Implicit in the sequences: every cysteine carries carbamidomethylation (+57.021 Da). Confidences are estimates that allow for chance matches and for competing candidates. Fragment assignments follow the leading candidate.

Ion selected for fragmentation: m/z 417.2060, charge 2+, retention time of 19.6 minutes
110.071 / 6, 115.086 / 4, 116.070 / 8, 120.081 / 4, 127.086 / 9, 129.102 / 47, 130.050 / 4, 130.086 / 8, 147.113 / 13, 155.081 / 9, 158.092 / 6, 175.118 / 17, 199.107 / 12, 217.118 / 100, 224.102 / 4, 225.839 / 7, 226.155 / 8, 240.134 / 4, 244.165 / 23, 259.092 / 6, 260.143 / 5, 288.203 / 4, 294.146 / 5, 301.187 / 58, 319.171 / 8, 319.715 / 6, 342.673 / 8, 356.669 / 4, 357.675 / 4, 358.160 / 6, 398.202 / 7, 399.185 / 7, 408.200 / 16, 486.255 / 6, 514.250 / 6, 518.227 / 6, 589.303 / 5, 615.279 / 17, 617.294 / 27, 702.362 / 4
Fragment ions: 217.118 [y2 +PT], 702.362 [y6], 260.143 [b2 +MK], 518.227 [b4 +EE], 617.294 [b5 +V], 357.675 [b6 2+ +P], 199.107 [y2-H2O], 589.303 [a5], 408.200 [precursor-H2O 2+], 358.160 [EEV internal], 486.255 [KEEV internal]
Candidate sequences:
- MKEEVPT (strong, 95%)
Formula: C35H60N8O13S; Monoisotopic mass: 832.4001 Da; Precursor error: -3.1 ppm; Share of listed intensity explained: 38%; From protein: SWI/SNF complex subunit SMARCC2 (SMARCC2, Q8TAQ2); Protein positions: 703-709; Species: Homo sapiens; Measured neutral mass: 832.397 Da; Specificity: one end was not made by the enzyme; Residues the ladder does not order: none

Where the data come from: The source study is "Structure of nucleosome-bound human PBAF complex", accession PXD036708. The origin of the sample is Homo sapiens. Proteins were proteolysed with trypsin. MS instrument: Q Exactive | fragmentation: HCD.